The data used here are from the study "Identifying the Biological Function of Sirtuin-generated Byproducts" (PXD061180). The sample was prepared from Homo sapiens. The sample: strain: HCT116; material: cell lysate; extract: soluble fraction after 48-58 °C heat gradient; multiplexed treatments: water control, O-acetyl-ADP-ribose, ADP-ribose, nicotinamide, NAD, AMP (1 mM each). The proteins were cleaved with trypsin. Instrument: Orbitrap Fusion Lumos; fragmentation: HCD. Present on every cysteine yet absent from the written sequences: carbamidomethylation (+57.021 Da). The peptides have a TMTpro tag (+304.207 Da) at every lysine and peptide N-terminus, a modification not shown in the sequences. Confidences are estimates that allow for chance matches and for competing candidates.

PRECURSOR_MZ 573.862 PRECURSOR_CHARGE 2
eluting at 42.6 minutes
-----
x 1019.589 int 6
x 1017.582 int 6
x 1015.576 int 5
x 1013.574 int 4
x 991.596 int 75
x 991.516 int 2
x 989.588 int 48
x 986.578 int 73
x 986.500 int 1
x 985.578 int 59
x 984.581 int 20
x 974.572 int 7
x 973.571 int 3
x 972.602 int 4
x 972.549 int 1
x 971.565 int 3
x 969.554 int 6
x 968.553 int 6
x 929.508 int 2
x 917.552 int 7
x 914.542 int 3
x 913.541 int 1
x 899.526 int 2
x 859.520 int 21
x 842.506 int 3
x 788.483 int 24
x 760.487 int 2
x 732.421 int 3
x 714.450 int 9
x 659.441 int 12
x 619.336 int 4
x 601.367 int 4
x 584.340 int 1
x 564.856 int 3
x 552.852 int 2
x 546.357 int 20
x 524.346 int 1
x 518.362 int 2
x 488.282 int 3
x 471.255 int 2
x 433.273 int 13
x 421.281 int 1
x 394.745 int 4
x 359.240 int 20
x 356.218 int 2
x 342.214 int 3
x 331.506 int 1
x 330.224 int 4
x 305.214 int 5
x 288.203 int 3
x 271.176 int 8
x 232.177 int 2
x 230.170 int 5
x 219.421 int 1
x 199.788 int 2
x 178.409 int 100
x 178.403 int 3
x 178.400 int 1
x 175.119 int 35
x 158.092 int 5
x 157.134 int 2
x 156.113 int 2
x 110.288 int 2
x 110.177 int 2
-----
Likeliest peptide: QLLEALR 0.75; QILEALR 0.25
Measured neutral mass: 1145.709 Da
Fragment annotation (first sequence):
-----
x 1019.589 int 6 ion ?
x 1017.582 int 6 ion ?
x 1015.576 int 5 ion ?
x 1013.574 int 4 ion ?
x 991.596 int 75 ion ?
x 991.516 int 2 ion ?
x 989.588 int 48 ion ?
x 986.578 int 73 ion ?
x 986.500 int 1 ion ?
x 985.578 int 59 ion ?
x 984.581 int 20 ion ?
x 974.572 int 7 ion ?
x 973.571 int 3 ion ?
x 972.602 int 4 ion b6
x 972.549 int 1 ion ?
x 971.565 int 3 ion ?
x 969.554 int 6 ion ?
x 968.553 int 6 ion ?
x 929.508 int 2 ion ?
x 917.552 int 7 ion ?
x 914.542 int 3 ion ?
x 913.541 int 1 ion ?
x 899.526 int 2 ion ?
x 859.520 int 21 ion b5
x 842.506 int 3 ion ?
x 788.483 int 24 ion b4
x 760.487 int 2 ion a4
x 732.421 int 3 ion ?
x 714.450 int 9 ion y6
x 659.441 int 12 ion b3
x 619.336 int 4 ion ?
x 601.367 int 4 ion y5
x 584.340 int 1 ion y5-17
x 564.856 int 3 ion precursor-18^2
x 552.852 int 2 ion ?
x 546.357 int 20 ion b2
x 524.346 int 1 ion ?
x 518.362 int 2 ion a2
x 488.282 int 3 ion y4
x 471.255 int 2 ion y4-17
x 433.273 int 13 ion b1
x 421.281 int 1 ion ?
x 394.745 int 4 ion ?
x 359.240 int 20 ion y3
x 356.218 int 2 ion int(LLE)
x 342.214 int 3 ion y3-17
x 331.506 int 1 ion ?
x 330.224 int 4 ion ?
x 305.214 int 5 ion intact tag
x 288.203 int 3 ion y2
x 271.176 int 8 ion y2-17
x 232.177 int 2 ion ?
x 230.170 int 5 ion ?
x 219.421 int 1 ion ?
x 199.788 int 2 ion ?
x 178.409 int 100 ion ?
x 178.403 int 3 ion ?
x 178.400 int 1 ion ?
x 175.119 int 35 ion y1
x 158.092 int 5 ion y1-17
x 157.134 int 2 ion ?
x 156.113 int 2 ion ?
x 110.288 int 2 ion ?
x 110.177 int 2 ion ?
-----